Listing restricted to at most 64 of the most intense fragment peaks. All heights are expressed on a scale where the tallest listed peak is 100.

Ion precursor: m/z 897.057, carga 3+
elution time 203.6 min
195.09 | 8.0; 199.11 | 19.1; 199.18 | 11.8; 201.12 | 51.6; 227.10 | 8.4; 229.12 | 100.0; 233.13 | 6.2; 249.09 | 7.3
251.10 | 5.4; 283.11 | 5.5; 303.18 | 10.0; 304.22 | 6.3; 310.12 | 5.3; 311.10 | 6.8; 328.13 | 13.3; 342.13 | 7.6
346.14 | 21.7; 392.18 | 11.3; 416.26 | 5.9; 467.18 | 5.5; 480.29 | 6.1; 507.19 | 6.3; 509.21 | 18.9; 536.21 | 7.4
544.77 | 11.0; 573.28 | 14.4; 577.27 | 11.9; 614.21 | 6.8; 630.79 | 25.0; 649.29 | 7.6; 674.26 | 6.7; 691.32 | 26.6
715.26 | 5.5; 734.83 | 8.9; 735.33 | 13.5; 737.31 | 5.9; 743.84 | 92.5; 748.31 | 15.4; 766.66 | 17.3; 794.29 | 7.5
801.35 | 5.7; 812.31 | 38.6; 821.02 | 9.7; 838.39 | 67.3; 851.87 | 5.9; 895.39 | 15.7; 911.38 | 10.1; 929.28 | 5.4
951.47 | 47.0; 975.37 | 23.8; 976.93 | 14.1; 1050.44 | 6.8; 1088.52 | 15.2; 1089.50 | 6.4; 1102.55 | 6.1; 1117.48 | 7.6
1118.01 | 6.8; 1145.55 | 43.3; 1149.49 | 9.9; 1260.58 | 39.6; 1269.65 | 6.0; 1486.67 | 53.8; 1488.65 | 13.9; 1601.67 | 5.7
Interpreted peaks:
y(2) +QR: 303.18
y(3) +I: 416.26
y(4) +C[+58.0055]: 577.27
y(5) +N: 691.32
y(6) +F: 838.39
y(7) +L: 951.47
y(8) +H: 1088.52
y(8) 2+: 544.77
y(9) +G: 1145.55
y(9) 2+: 573.28
y(10) +N[+0.9840]: 1260.58
y(10) 2+: 630.79
y(12) +PE: 1486.67
y(12) 2+: 743.84
y(13) 2+ +D: 801.35
y(14) 2+ +T: 851.87
y(15) 2+ +S: 895.39
y(16) 2+ +Y: 976.93
y(17) 2+ +M[+15.9949]: 1050.44
y(19) 2+ +PT: 1149.49
y(19) 3+: 766.66
y(20) 3+ +Y: 821.02
b(2) +VE: 229.12
b(3) +Y: 392.18
b(6) +PTM[+15.9949]: 737.31
y(12)-H2O 2+: 734.83
y(12)-NH3 2+: 735.33
y(19)-CH4SO 2+: 1117.48
a(2): 201.12
internal GH: 195.09
internal PT: 199.11
internal PE: 227.10
internal TM[+15.9949]: 249.09
internal YS: 251.10
internal M[+15.9949]Y-CO: 283.11
internal N[+0.9840]GH: 310.12
internal M[+15.9949]Y: 311.10
internal PTM[+15.9949]-H2O: 328.13
internal DPE: 342.13
internal PTM[+15.9949]: 346.14
internal YSTD: 467.18
internal YPTM[+15.9949]: 509.21
internal PEN[+0.9840]GH: 536.21
internal PEN[+0.9840]GHL: 649.29
Possible peptides:
1. VEYPTM[+15.9949]YSTDPEN[+0.9840]GHLFNC[+58.0055]IQR: near certain, 99%
Chemical formula: C116H169N29O41S2; Bond coverage: 17 of 21; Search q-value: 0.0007; Neutral mass: 2688.149 Da; Stretches of unproven order: V1-E2, P4-T5, P11-E12, Q21-R22

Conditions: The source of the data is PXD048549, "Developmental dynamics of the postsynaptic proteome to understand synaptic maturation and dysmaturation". Organisms in this study: Callithrix jacchus and Mus musculus. Protein digestion was performed with trypsin. Fragment spectra were generated by HCD and measured on Q Exactive HF-X.